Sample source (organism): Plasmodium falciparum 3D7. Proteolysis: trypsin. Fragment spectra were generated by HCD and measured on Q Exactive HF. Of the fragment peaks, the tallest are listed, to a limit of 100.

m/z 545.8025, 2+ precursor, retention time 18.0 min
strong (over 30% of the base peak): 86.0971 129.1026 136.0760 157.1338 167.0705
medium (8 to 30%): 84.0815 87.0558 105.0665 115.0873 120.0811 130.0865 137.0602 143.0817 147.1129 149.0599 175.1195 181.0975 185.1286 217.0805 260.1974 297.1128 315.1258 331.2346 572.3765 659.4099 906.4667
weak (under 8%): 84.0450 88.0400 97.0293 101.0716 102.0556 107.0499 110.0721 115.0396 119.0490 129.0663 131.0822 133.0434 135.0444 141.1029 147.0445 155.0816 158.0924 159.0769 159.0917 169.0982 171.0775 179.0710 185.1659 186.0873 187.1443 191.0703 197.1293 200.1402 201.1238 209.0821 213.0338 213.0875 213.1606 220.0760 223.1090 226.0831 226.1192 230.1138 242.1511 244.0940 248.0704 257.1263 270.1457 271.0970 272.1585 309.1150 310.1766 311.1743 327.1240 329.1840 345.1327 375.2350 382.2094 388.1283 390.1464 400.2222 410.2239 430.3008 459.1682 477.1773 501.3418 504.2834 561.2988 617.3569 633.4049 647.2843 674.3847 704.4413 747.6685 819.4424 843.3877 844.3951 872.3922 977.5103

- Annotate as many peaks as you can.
  Imm-K-NH3 at 84.08, Imm-L/I at 86.10, y1-H2O at 129.10, y1-NH3 at 130.09, Imm-C(cam) at 133.04, y1 at 147.11, a2 at 157.13, b2 at 185.13, internal SAA at 230.11, internal AAV at 242.15, y2 at 260.20, b3 at 272.16, internal SAAV at 329.18, y3 at 331.23, internal C[Carbamidomethyl]SAA at 390.15, y8²⁺ at 410.22, y4 at 430.30, y5 at 501.34, y6 at 572.38, y7 at 659.41, y8 at 819.44, y9 at 906.47, y10 at 977.51

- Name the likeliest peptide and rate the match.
  LASC[Carbamidomethyl]SAAVALK 99%

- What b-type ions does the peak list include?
  b2 and b3.

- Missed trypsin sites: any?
  Zero.

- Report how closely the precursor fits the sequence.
  theoretical_mz=545.7999; error=+4.8 ppm.

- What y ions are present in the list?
  y1, y2, y3, y4, y5, y6, y7, y8, y9 and y10.